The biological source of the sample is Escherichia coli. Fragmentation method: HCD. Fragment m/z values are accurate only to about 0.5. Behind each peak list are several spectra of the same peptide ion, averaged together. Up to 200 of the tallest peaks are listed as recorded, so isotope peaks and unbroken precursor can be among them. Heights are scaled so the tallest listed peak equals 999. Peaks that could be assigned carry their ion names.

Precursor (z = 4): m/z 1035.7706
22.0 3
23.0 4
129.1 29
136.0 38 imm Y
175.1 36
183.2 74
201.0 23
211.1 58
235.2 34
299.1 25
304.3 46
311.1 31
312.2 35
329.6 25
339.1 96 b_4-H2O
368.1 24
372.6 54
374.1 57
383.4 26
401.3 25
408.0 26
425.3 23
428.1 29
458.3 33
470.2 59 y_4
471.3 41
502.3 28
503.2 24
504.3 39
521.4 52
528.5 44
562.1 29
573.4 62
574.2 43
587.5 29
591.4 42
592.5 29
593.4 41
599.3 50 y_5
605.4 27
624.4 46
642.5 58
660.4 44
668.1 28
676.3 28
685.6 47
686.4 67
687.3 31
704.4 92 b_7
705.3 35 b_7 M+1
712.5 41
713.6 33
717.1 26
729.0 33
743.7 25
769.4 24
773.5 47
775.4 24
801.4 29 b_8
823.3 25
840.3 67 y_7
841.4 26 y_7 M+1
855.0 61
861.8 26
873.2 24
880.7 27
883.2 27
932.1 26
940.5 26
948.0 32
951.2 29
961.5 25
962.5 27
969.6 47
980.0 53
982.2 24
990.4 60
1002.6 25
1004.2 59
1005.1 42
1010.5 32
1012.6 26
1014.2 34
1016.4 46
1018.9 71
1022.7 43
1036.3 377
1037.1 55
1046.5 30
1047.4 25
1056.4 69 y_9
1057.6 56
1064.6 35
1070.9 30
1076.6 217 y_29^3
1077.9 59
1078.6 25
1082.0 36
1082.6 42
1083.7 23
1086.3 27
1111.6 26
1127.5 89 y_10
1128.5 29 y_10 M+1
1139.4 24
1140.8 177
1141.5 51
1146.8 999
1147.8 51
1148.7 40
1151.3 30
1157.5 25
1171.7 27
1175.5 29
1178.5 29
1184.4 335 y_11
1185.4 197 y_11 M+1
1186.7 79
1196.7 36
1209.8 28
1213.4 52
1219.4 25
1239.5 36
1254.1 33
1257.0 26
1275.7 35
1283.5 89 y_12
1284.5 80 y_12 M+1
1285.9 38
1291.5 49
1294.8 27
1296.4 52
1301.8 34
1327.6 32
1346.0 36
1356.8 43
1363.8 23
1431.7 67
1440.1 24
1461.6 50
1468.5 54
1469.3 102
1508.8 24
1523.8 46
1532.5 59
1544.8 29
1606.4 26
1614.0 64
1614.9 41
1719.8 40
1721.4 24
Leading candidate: VGLSFSLPIYQGGMVNSQVKQAQYNFVGASEQLESAHR
Chance of being right: 0.99
Alternative assignments: none close
Calculated monoisotopic mass: 4139.0535 Da | Matched intensity: 20% | Bond coverage: 10 of 37 | Source protein: Outer membrane protein TolC (tolC, P02930) | Residues: 306-343